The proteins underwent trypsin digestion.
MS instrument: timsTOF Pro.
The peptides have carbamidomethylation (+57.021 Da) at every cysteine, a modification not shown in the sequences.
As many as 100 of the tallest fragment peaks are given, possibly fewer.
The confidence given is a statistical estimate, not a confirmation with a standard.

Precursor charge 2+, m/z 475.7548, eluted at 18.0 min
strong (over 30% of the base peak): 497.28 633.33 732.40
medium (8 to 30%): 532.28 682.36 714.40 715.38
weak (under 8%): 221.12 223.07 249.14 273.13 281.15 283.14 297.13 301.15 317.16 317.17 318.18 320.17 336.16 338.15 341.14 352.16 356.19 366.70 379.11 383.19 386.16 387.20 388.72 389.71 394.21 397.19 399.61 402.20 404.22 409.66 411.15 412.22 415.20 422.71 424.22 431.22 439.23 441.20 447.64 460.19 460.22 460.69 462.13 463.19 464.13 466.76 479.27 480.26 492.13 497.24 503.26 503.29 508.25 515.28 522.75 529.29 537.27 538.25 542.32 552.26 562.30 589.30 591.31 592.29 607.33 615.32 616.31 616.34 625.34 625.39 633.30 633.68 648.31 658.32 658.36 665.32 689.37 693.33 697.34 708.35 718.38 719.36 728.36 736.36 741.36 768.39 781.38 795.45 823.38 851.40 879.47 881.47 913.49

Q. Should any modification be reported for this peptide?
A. None.

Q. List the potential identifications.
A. AFVTQQTR
ID confidence: 0.99

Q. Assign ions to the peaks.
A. y5 633.33 | y6 732.40 | y4 532.28 | y6-NH3 715.38 | y3 404.22 | y5-NH3 616.31 | y3-NH3 387.20 | y7 879.47 | y5^2 317.17 | b6-NH3 658.32 | y5-H2O 615.32 | b3 318.18

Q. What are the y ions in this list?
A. y3, y4, y5, y6 and y7.

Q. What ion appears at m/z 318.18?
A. m/z 318.18: b3, the first 3 residues (AFV), charge 1+.

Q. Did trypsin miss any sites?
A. Missed cleavages: none.